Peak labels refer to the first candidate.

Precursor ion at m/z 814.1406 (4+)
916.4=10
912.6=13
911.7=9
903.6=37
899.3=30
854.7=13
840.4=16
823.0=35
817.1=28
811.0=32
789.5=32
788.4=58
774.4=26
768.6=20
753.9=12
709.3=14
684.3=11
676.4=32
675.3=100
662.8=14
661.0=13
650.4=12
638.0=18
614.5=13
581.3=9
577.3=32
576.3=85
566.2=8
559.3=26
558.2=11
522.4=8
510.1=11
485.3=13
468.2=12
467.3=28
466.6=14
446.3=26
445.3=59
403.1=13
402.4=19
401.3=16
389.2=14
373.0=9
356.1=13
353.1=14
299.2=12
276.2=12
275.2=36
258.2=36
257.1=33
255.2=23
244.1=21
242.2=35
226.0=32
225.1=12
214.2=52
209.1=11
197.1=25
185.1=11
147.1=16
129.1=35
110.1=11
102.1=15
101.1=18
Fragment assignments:
101.1 a1
110.1 immonium H
129.1 y1-H2O
147.1 y1
214.2 a2
225.1 b2-NH3
242.2 b2
257.1 y2-H2O
275.2 y2
445.3 y4
485.3 b4 or b8 2+
576.3 y5
577.3 y5 iso1
675.3 y6
676.4 y6 iso1
709.3 b6-NH3
788.4 y7
789.5 y7 iso1
823.0 b21 3+
840.4 b7
916.4 y8
Best match: QLQDKLNESDEQHQENEGTNQLVMGIQK (0.99)
Modifications: none | Calculated monoisotopic mass: 3252.5317 Da | Intensity explained: 49% | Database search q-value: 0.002 | Order not fixed by the main ion series: Q1-L2, Q3-N7, E8-N20, G25-I26

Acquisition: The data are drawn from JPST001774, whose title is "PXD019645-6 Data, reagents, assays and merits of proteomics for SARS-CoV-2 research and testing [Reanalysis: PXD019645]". Cleaved with trypsin. Spectra from Orbitrap Fusion Lumos. Fragment masses are of low resolution, good to about 0.5 m/z.